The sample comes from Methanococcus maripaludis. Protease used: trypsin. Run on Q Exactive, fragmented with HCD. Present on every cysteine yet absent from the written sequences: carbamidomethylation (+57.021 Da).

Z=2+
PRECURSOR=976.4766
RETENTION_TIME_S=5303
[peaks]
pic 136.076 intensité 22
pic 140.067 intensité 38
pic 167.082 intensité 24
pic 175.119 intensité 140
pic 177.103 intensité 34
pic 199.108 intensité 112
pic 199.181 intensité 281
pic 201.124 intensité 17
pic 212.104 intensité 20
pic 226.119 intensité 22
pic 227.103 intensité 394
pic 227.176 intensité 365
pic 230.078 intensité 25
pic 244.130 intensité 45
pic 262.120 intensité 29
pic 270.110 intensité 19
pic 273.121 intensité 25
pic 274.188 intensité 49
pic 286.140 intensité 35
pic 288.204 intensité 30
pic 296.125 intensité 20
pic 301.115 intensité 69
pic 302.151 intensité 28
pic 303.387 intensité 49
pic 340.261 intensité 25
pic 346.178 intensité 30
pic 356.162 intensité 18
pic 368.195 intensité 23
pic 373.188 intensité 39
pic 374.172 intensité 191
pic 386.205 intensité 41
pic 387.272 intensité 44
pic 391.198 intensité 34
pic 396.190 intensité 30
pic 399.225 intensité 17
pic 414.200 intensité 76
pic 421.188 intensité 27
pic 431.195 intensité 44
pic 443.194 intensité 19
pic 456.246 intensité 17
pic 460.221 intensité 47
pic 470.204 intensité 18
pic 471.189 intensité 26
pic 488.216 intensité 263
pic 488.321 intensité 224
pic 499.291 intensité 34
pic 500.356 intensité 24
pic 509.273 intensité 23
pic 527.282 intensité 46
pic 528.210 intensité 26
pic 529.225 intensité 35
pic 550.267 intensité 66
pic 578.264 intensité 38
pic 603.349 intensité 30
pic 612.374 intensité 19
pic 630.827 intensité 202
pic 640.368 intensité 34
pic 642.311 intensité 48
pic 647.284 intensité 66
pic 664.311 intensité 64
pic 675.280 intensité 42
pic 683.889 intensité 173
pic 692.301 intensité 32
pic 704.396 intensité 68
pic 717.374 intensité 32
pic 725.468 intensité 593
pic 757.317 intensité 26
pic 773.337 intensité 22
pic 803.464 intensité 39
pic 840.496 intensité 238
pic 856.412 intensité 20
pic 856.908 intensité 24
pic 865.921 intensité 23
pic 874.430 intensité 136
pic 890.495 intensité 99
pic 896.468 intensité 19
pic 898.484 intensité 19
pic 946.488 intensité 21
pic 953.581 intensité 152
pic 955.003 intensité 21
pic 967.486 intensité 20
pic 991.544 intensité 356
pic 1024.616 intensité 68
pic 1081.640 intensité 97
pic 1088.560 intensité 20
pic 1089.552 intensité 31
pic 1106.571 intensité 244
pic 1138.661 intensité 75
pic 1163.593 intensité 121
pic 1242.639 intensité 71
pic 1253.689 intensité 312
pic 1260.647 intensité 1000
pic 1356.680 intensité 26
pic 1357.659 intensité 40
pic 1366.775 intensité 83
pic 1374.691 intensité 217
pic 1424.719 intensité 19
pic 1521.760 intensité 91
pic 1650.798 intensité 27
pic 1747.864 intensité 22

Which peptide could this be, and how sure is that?
GFPEFNPGDTSVTDSLLR - confident

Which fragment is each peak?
{"y1": 175.119, "a2": 177.103, "internal PE-CO": 199.108, "internal LL-CO": 199.181, "internal VT": 201.124, "internal NP": 212.104, "internal PE": 227.103, "internal LL": 227.176, "internal FN": 262.120, "internal PGD": 270.110, "y2": 288.204, "b3": 302.151, "internal FPE-H2O": 356.162, "internal FPE": 374.172, "b4": 431.195, "internal PEFN": 488.216, "y4": 488.321, "a5": 550.267, "b5": 578.264, "y5": 603.349, "y12^2": 630.827, "a6": 664.311, "b6-NH3": 675.280, "b6": 692.301, "y6": 704.396, "y7": 803.464, "y16-NH3^2": 865.921, "y16^2": 874.430, "y8": 890.495, "y9": 991.544, "y10-H2O": 1088.560, "y10-NH3": 1089.552, "y10": 1106.571, "y11": 1163.593, "y12-H2O": 1242.639, "y12": 1260.647, "y13-H2O": 1356.680, "y13-NH3": 1357.659, "y13": 1374.691, "y14": 1521.760, "y15": 1650.798, "y16": 1747.864}

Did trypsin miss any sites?
No, none.

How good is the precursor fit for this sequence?
Compared with the calculated m/z (976.4734), the error amounts to +3.2 ppm.